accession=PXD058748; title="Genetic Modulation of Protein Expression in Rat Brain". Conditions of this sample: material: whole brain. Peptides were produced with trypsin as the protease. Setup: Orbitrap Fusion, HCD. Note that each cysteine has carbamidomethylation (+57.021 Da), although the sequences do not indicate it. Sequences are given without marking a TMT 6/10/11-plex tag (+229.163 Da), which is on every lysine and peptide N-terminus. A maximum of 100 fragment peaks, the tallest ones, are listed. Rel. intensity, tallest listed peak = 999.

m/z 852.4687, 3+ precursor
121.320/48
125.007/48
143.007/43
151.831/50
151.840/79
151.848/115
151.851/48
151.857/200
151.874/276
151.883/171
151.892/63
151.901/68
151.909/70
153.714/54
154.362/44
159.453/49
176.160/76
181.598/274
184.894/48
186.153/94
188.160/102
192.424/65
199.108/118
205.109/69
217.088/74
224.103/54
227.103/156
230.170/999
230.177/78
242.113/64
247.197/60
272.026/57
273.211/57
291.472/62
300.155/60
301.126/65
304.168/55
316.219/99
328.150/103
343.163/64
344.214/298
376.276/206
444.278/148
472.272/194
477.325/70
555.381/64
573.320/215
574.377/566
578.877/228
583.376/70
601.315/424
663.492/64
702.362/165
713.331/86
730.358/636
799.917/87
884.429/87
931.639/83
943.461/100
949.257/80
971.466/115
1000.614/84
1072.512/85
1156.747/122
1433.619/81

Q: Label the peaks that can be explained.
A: y1 = 376.276 | y2 = 477.325 | y3 = 574.377 | y4 = 931.639 | y6 = 1156.747 | y6(2+) = 578.877 | b1 = 344.214 | b2 = 472.272 | b3 = 601.315 | b4 = 730.358 | b6 = 884.429 | b7 = 971.466 | b8 = 1072.512 | b4-NH3 = 713.331 | a1 = 316.219 | a2 = 444.278 | a3 = 573.320 | a4 = 702.362 | int TP = 199.108 | int PGS-H2O = 224.103 | int EP = 227.103 | int PGS = 242.113 | int TPE = 328.150 | int PGST = 343.163 | int PQK = 583.376 | cleaved tag = 230.170

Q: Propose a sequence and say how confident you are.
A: NQEEPGSTPETPQKPTK
Confidence in the match: 99%
Other candidates: none

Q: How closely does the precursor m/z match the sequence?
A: m/z calculated: 852.4689. Resulting error: -0.2 ppm.